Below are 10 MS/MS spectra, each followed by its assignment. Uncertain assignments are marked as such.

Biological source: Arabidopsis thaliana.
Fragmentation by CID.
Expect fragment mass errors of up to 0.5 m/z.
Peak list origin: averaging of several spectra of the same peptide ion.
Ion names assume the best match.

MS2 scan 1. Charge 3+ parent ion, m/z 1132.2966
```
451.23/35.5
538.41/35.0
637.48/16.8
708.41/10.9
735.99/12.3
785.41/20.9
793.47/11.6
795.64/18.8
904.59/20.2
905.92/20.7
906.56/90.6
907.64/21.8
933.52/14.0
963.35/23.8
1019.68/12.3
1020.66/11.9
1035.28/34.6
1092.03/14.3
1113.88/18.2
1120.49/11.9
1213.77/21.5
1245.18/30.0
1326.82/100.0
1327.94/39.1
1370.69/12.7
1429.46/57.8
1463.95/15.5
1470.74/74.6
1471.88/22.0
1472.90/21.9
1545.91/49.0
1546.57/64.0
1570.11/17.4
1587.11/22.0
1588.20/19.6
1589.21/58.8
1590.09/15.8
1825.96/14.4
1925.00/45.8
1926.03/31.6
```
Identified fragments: y1 (451.23), y2 (538.41), y3 (637.48), y4 (708.41), y11^2 (735.99), y12^2 (785.41), b5 (793.47), y5 (795.64), b15-H2O^2 (904.59), b6 (906.56), b6+i (907.64), b16^2 (963.35), y17^2 (1035.28), y18^2 (1092.03), b9 (1213.77), y21^2 (1245.18), b10 (1326.82), b10+i (1327.94), b24-H2O^2 (1370.69), b25^2 (1429.46), b26-H2O^2 (1463.95), y11 (1470.74), y11+i (1471.88), y12 (1570.11), b15 (1825.96), b16 (1925.00), b16+i (1926.03)
Leading candidate: (+304.21)-ATTTNLPPLLPDSSIVPFTAMQSAVSK(+304.21), fairly high
Calculated mass: 3393.8679 Da | Matched intensity: 71%

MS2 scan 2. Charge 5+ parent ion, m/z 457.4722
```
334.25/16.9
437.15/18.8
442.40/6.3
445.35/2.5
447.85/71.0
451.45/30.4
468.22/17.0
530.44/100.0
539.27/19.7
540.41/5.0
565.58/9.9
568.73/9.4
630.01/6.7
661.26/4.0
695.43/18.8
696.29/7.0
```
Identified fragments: b7^2 (447.85), y1 (451.45), b1 (468.22), y12^3 (530.44), b2 (539.27), b2+i (540.41), b9^2 (568.73), y8-H2O^2 (630.01), b4 or y9^2 (695.43)
Leading candidate: (+304.21)-YAGVGAAIEYAVLHLK(+304.21), fairly high
Calculated mass: 2282.3248 Da | Matched intensity: 81%

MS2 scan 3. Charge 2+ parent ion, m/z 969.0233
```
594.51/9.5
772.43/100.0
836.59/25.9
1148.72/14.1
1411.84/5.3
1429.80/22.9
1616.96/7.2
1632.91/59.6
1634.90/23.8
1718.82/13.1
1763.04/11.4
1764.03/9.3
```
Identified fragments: a3 (594.51), y7 (772.43), b5 (836.59), b8-NH3 (1148.72), y13-NH3 (1411.84), b13-NH3 (1616.96), b14 (1763.04), b14+i (1764.03)
Leading candidate: (+304.21)-GFLTINSQPSVNAER, low

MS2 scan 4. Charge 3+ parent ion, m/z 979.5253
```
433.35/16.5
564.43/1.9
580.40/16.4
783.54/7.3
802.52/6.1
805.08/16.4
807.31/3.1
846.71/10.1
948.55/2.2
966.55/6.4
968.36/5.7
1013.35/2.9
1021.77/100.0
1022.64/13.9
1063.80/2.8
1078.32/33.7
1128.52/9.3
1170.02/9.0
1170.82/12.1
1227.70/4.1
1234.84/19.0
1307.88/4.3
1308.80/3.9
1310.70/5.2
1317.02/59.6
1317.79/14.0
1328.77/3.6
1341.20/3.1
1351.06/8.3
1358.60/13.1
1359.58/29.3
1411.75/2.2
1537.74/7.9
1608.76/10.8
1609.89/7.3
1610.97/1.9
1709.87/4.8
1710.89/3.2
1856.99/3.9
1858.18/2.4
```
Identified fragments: b1 (433.35), y2 (580.40), b11^2 or y12-H2O^2 (805.08), b4 (807.31), b12-H2O^2 (846.71), y6-H2O (948.55), y6 (966.55), b15^2 (1021.77), b16^2 (1078.32), b17^2 (1128.52), b18-H2O^2 (1170.02), y8 (1227.70), b19-H2O^2 (1234.84), y9 (1328.77), b10 (1537.74), b11 (1608.76), b12 (1709.87), b12+i (1710.89), b13 (1856.99), b13+i (1858.18)
Leading candidate: (+304.21)-QPNYLENFVQATFNALTTEK(+304.21), fairly high
Calculated mass: 2935.5541 Da | Matched intensity: 58%

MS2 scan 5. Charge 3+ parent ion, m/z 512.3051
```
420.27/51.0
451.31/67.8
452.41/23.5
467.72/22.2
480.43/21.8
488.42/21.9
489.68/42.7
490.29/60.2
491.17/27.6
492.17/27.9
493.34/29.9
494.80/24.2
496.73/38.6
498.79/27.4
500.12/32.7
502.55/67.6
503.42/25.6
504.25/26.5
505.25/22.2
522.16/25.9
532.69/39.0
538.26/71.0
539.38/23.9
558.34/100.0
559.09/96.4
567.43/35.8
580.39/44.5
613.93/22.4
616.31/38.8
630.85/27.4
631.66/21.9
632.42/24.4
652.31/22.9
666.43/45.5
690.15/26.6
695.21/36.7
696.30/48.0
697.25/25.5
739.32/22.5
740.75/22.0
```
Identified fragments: b1 (420.27), b6^2 (490.29), y9^2 (558.34), b2 (567.43), b8^2 (632.42), b3 (666.43)
Leading candidate: (+304.21)-DFVLSIQRPR, fairly high
Calculated mass: 1533.8934 Da | Matched intensity: 21%

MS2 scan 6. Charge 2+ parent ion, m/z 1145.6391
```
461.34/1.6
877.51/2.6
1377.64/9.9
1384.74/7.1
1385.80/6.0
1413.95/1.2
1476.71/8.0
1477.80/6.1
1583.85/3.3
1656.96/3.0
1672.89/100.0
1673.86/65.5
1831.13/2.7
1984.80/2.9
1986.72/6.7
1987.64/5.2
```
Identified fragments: y4 (461.34), y8 (877.51), y13 (1377.64), b11 (1413.95), y14 (1476.71), y14+i (1477.80), b13 (1583.85), y16 (1672.89), y16+i (1673.86)
Leading candidate: (+304.21)-SLIPVVTNPSTGLVFGNN(+0.98)R, low; or (+304.21)-SLIPVVTNPSTGLVFGN(+0.98)NR, low
The doubt is over which residue is modified.

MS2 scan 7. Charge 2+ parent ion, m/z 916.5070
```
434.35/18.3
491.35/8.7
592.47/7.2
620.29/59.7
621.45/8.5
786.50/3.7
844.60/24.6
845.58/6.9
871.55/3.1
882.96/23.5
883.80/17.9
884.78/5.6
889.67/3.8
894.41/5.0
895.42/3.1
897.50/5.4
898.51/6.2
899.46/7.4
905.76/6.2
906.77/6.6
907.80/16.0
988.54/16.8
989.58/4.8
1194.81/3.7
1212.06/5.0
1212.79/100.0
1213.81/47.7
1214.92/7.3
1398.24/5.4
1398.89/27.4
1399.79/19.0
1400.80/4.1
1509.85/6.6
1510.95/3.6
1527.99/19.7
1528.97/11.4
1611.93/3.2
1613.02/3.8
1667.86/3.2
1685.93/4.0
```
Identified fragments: b1 (434.35), b2 (491.35), a3 (592.47), b3 (620.29), b3+i (621.45), b5-H2O (786.50), y8 (844.60), y8+i (845.58), a6 (889.67), y9-H2O (897.50), y9-NH3 (898.51), b6-H2O (899.46), prec-H2O^2 (907.80), b7 (988.54), b7+i (989.58), y12-H2O (1194.81), y12 (1212.79), y12+i (1213.81), y14 (1398.89), y14+i (1399.79)
Leading candidate: (+304.21)-EGEPSIAPSLTLTGR, fairly high
Calculated mass: 1830.9994 Da | Matched intensity: 73%

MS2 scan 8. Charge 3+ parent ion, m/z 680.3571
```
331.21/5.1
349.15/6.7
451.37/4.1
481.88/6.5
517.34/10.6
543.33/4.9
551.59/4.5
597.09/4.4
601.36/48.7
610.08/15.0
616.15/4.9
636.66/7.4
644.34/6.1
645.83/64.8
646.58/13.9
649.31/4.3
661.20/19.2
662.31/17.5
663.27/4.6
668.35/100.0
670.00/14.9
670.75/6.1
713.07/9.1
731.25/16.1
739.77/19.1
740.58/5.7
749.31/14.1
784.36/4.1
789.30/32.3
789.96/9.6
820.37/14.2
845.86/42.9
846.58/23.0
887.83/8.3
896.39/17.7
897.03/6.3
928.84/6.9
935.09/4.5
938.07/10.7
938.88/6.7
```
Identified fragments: y3-H2O (331.21), y3 (349.15), b7^2 (517.34), y5-H2O (543.33), b9-H2O^2 (601.36), b10^2 (645.83), b3 (649.31), y7-H2O or b12-H2O^2 (731.25), b12^2 (739.77), y7 (749.31), b13^2 (789.30), y8 (820.37), b14^2 (845.86), b15^2 (896.39), b16-H2O^2 (938.07)
Leading candidate: (+304.21)-C(+57.02)ALQNAASVAGMVLTTQ, fairly high
Calculated mass: 2038.0494 Da | Matched intensity: 50%

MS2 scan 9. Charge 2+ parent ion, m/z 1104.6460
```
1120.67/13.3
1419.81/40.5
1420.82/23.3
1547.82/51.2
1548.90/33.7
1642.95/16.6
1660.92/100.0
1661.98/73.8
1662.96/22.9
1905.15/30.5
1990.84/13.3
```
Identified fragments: b7 (1120.67), b10 (1419.81), b10+i (1420.82), b11 (1547.82), b11+i (1548.90), b12-H2O (1642.95), b12 (1660.92), b12+i (1661.98)
Leading candidate: (+304.21)-AIQNLFEEGIQLPK(+304.21), fairly high
Calculated mass: 2207.2775 Da | Matched intensity: 84%

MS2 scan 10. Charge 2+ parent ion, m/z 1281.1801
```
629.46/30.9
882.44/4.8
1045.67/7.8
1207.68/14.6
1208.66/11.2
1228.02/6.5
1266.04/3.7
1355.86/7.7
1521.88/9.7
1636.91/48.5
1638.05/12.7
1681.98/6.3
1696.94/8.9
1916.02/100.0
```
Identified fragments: b3-H2O (629.46), b7 (1207.68), b7+i (1208.66)
Leading candidate: (+304.21)-QTIPHYYLTVDTC(+57.02)VDK(+304.21), low